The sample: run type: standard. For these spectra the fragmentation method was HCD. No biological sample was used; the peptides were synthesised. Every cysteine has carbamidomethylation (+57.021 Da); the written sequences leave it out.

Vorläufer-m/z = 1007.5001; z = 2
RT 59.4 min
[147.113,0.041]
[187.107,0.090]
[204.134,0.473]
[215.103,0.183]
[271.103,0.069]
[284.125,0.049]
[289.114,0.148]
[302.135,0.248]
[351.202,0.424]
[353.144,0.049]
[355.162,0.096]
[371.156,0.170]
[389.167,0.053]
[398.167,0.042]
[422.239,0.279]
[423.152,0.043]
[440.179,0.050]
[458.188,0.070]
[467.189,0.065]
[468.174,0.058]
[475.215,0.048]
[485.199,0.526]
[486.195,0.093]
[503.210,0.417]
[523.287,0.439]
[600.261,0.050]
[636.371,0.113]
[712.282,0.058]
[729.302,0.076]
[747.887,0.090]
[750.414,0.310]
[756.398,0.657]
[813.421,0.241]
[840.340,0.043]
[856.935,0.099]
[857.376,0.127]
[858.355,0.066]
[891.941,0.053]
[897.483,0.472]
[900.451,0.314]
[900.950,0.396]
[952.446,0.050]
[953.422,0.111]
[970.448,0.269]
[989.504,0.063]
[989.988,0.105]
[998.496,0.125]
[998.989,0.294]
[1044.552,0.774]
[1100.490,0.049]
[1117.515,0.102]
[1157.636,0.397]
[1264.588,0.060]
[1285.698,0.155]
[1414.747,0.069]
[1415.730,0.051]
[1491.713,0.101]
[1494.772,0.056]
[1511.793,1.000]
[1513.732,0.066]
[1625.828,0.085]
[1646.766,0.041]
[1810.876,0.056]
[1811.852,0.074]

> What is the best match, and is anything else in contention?
DVSSNPEQLFFNITAFGK (99%)

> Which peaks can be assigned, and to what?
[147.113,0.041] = y1
[187.107,0.090] = a2
[204.134,0.473] = y2
[215.103,0.183] = b2
[271.103,0.069] = int(SSN-H2O)
[284.125,0.049] = b3-H2O
[289.114,0.148] = int(SSN)
[302.135,0.248] = b3
[351.202,0.424] = y3
[353.144,0.049] = ?
[355.162,0.096] = int(PEQ)
[371.156,0.170] = b4-H2O
[389.167,0.053] = b4
[398.167,0.042] = ?
[422.239,0.279] = y4
[423.152,0.043] = ?
[440.179,0.050] = ?
[458.188,0.070] = ?
[467.189,0.065] = ?
[468.174,0.058] = ?
[475.215,0.048] = a5
[485.199,0.526] = b5-H2O
[486.195,0.093] = ?
[503.210,0.417] = b5
[523.287,0.439] = y5
[600.261,0.050] = b6
[636.371,0.113] = y6
[712.282,0.058] = b7-NH3
[729.302,0.076] = b7
[747.887,0.090] = y13-NH3 2+
[750.414,0.310] = y7
[756.398,0.657] = y13 2+
[813.421,0.241] = y14 2+
[840.340,0.043] = b8-NH3
[856.935,0.099] = y15 2+
[857.376,0.127] = ?
[858.355,0.066] = ?
[891.941,0.053] = y16-NH3 2+
[897.483,0.472] = y8
[900.451,0.314] = y16 2+
[900.950,0.396] = y16 2+ iso1
[952.446,0.050] = b9-H2O
[953.422,0.111] = b9-NH3
[970.448,0.269] = b9
[989.504,0.063] = ?
[989.988,0.105] = ?
[998.496,0.125] = parent-H2O 2+
[998.989,0.294] = parent-NH3 2+
[1044.552,0.774] = y9
[1100.490,0.049] = b10-NH3
[1117.515,0.102] = b10
[1157.636,0.397] = y10
[1264.588,0.060] = b11
[1285.698,0.155] = y11
[1414.747,0.069] = y12
[1415.730,0.051] = ?
[1491.713,0.101] = b13
[1494.772,0.056] = y13-NH3
[1511.793,1.000] = y13
[1513.732,0.066] = ?
[1625.828,0.085] = y14
[1646.766,0.041] = b15-NH3
[1810.876,0.056] = b16
[1811.852,0.074] = ?

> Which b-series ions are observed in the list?
b2, b3, b4, b5, b6, b7, b9, b10, b11, b13 and b16.

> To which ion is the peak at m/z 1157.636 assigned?
The ion y10 gives the peak at m/z 1157.636; it corresponds to the last 10 residues (LFFNITAFGK), charge 1+.

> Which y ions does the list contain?
y1, y2, y3, y4, y5, y6, y7, y8, y9, y10, y11, y12, y13, y14, y15 and y16.